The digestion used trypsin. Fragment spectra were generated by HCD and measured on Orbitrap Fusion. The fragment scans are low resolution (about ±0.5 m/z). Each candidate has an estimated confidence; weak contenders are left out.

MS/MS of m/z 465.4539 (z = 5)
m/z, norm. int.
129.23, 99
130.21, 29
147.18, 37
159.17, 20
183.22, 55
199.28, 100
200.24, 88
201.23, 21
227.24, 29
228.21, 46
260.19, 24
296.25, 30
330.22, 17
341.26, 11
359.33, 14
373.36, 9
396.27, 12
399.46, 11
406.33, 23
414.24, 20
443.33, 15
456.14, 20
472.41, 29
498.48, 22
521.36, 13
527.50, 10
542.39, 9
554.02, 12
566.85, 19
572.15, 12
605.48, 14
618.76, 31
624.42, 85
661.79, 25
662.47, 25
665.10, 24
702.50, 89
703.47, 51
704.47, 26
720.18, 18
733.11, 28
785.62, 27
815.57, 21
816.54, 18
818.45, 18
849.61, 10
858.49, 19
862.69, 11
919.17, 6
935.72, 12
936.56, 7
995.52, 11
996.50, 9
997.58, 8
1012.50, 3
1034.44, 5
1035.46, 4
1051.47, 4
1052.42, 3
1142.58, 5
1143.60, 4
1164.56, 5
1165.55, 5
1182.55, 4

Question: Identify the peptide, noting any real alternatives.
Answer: LNLIGDKLQWFHSHLDMKK
Posterior probability: 99%

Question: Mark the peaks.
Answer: 129.23 y1-18 | 147.18 y1 | 159.17 imm(W) | 228.21 b2 | 341.26 b3 | 406.33 y3 | 498.48 b9^2+ or y8^2+ | 521.36 y4 | 566.85 y13^3+ | 572.15 y9^2+ | 624.42 y15^3+ | 661.79 y16^3+ | 665.10 y10^2+ or b11^2+ | 785.62 y12^2+ | 849.61 y13^2+ or b8-18 | 858.49 y7 | 935.72 y15^2+ | 995.52 y8 | 1142.58 y9 | 1143.60 y9 isotope | 1164.56 b10-17